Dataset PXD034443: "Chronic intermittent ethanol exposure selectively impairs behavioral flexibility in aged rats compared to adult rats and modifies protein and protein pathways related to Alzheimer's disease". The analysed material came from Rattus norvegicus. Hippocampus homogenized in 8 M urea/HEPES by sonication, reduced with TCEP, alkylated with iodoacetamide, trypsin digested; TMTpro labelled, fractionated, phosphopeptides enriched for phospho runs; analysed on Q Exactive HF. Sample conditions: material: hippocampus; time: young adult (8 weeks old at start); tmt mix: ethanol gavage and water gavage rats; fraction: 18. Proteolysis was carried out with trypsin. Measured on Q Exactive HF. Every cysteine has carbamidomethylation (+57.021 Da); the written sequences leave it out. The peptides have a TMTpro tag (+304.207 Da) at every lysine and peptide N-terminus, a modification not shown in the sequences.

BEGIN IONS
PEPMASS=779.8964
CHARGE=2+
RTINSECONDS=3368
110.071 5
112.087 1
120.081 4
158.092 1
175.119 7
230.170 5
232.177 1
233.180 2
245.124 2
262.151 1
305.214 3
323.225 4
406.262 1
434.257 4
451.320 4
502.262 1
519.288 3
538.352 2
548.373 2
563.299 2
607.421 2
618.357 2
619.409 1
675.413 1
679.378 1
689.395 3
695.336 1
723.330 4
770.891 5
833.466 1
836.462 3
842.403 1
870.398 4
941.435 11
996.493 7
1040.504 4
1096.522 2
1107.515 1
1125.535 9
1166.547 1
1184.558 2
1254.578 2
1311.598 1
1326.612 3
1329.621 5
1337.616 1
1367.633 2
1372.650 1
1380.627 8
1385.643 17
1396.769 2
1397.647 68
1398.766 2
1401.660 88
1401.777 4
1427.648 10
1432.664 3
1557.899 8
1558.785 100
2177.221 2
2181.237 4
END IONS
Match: EECFAVGSLSR
Confidence: 99%
Modifications: only the fixed ones
Monoisotopic mass: 1557.7782 Da
Precursor mass error: +0.0 ppm
Bonds covered: 9 of 10
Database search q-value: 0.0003
Observed mass: 1557.778 Da
Explained peaks: 175.119 y1, 262.151 y2, 519.288 y5, 618.357 y6, 689.395 y7, 836.462 y8, 996.493 y9, 1125.535 y10, 434.257 b1, 563.299 b2, 723.330 b3, 870.398 b4, 941.435 b5, 1040.504 b6, 1184.558 b8, 158.092 y1-NH3, 245.124 y2-NH3, 502.262 y5-NH3, 1107.515 y10-H2O, 1166.547 b8-H2O, 406.262 a1, 695.336 a3, 842.403 a4, 770.891 parent-H2O++, 1558.785 parent, 112.087 imm R-NH3, 120.081 imm F, 305.214 whole tag